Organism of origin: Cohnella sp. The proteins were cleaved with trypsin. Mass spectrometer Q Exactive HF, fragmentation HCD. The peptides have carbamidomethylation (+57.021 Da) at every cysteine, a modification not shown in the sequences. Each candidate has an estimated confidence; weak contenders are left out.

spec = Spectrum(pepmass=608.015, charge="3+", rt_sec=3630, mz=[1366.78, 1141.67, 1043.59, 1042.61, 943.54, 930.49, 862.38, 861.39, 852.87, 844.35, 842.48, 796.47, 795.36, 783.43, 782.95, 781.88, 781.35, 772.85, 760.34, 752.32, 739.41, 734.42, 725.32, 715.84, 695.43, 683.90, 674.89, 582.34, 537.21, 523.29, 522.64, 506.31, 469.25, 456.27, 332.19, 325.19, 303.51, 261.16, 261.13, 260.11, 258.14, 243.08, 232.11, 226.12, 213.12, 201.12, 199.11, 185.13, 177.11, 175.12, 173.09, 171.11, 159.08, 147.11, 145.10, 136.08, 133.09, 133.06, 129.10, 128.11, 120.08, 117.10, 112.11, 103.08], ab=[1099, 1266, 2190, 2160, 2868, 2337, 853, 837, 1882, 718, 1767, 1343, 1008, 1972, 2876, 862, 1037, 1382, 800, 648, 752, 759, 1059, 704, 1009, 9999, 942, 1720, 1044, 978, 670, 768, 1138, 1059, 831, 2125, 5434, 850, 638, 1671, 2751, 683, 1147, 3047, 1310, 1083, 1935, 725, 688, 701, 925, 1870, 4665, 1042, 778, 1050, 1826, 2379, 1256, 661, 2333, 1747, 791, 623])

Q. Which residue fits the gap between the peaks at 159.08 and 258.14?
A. gap=99.06; residue=valine (V); residue mass=99.07

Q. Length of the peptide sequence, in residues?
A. The peptide has 18 residues.

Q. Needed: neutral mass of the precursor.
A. The calculation (m/z − 1.00728) × 3 returns 1821.023 Da.

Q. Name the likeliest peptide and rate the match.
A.
1. TGVPTPQVVFTILHAGGK (high)

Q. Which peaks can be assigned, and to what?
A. 120.08 is imm(F), 129.10 is y1-H2O, 147.11 is y1, 159.08 is b2, 258.14 is b3, 261.16 is y3, 325.19 is int. PQV, 332.19 is y4, 469.25 is y5, 523.29 is int. PTPQV, 582.34 is y6, 674.89 is y13-H2O²⁺, 683.90 is y13²⁺, 734.42 is y14²⁺, 782.95 is y15²⁺, 796.47 is y8, 943.54 is y9, 1042.61 is y10, 1141.67 is y11, 1366.78 is y13

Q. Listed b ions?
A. b2 and b3.